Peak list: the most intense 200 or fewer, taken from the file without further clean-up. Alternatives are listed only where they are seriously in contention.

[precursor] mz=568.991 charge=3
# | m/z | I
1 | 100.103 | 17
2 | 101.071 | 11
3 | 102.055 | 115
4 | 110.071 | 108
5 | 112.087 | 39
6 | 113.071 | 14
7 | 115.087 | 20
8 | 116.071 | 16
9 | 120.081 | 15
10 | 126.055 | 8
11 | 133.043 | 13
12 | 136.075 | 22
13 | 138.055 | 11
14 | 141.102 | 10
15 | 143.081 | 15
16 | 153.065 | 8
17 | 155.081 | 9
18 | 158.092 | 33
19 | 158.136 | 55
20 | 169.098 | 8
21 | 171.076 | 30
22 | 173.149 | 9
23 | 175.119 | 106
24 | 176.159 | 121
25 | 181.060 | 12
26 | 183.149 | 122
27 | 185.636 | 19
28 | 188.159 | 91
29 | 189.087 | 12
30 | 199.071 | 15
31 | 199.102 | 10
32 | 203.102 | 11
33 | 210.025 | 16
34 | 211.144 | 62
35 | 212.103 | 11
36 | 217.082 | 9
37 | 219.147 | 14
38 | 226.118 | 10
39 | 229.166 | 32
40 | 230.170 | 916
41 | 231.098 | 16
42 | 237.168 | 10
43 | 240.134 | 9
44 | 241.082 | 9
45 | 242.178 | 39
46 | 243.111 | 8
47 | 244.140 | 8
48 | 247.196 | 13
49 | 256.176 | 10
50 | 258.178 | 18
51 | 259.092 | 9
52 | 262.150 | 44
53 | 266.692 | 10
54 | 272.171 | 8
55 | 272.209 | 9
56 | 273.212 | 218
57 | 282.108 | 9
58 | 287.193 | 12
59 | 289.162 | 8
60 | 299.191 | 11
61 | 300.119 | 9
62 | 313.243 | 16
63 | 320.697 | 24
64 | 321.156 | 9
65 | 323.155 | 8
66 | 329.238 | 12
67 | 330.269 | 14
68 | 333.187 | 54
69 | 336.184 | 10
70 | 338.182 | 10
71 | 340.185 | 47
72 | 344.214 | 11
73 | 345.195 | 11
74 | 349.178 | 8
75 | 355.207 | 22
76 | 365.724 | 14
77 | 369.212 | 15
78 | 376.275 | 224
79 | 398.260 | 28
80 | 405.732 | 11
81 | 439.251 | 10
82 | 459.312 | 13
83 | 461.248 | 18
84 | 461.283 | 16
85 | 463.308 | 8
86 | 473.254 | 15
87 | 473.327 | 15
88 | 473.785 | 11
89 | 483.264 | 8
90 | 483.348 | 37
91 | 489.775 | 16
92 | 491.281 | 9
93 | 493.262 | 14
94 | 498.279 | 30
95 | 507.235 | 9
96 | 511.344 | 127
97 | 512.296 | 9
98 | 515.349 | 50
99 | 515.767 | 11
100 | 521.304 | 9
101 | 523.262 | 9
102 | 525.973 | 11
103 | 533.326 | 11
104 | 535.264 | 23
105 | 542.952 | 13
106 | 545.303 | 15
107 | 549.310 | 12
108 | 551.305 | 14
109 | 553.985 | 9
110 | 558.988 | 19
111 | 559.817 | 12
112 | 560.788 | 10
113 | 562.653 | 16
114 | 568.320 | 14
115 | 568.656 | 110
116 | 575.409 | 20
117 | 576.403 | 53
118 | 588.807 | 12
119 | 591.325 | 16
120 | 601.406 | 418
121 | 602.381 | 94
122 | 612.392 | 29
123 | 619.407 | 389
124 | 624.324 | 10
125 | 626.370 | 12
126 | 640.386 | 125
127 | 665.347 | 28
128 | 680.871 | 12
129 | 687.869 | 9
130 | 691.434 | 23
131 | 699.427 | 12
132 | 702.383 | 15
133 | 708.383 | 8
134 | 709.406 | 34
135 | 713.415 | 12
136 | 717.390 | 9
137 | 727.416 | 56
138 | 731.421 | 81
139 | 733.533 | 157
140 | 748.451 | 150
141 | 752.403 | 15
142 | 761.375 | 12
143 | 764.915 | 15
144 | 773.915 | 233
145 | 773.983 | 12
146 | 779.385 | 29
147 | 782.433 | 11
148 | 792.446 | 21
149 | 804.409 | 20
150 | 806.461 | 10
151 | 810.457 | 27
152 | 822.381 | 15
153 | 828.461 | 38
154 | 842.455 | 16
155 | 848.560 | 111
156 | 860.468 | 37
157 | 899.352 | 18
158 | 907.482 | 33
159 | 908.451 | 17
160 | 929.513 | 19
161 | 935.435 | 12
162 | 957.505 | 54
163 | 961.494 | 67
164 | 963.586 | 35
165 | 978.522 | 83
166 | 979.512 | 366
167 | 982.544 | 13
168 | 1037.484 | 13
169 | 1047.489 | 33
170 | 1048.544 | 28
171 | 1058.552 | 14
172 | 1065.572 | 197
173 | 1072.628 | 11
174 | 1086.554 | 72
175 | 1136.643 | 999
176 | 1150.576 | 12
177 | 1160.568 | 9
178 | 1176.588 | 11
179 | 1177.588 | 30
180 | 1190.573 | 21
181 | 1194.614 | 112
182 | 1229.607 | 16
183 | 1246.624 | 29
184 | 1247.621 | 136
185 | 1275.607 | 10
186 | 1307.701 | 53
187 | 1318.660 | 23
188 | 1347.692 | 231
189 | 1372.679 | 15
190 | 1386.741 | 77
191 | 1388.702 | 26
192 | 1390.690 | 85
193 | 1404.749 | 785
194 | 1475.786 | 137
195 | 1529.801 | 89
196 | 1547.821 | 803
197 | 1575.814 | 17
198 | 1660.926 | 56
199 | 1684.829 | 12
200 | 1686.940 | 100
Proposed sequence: [TMT6plex]-APIESTEESRK[TMT6plex] [99%]
Modifications: a TMT 6/10/11-plex tag on the N-terminus and a TMT 6/10/11-plex tag on K11
Matched intensity: 39%
Cleavages seen: 10 of 10
Taxon: Nematostella vectensis
Observed mass: 1703.951 Da
Annotated peaks: tag ion at 230.170, y10 at 1404.749, y3 at 619.407, y1 at 376.275, a1 at 273.212, y7 at 1065.572, y4 at 748.451, b3 at 511.344, b4 at 640.386, Imm-E at 102.055, y8 at 1194.614, y3-NH3 at 602.381, y4-NH3 at 731.421, y10-H2O at 1386.741, b8 at 1086.554, b5 at 727.416, b7 at 957.505, y9 at 1307.701, y2-NH3 at 515.349, int PIE at 340.185, Imm-R-NH3 at 112.087, b6 at 828.461, a3 at 483.348, y5-NH3 at 860.468, b5-H2O at 709.406, y8-NH3 at 1177.588, a4 at 612.392, b2 at 398.260, y7-NH3 at 1048.544, b10++ at 665.347, b6-H2O at 810.457, a7 at 929.513, y2-NH3++ at 258.178, y6++ at 489.775, a8 at 1058.552, y4-H2O++ at 365.724, a5 at 699.427, y8-H2O++ at 588.807, y5++ at 439.251, y2++ at 266.692

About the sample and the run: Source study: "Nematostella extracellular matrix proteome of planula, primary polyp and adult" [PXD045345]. Species: Nematostella vectensis. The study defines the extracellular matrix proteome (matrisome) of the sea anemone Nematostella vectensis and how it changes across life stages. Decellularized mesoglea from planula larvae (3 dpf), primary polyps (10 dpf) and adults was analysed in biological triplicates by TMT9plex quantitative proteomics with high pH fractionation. The sample: material: decellularized mesoglea (extracellular matrix). Protein cleavage by trypsin. Data acquired on Q Exactive.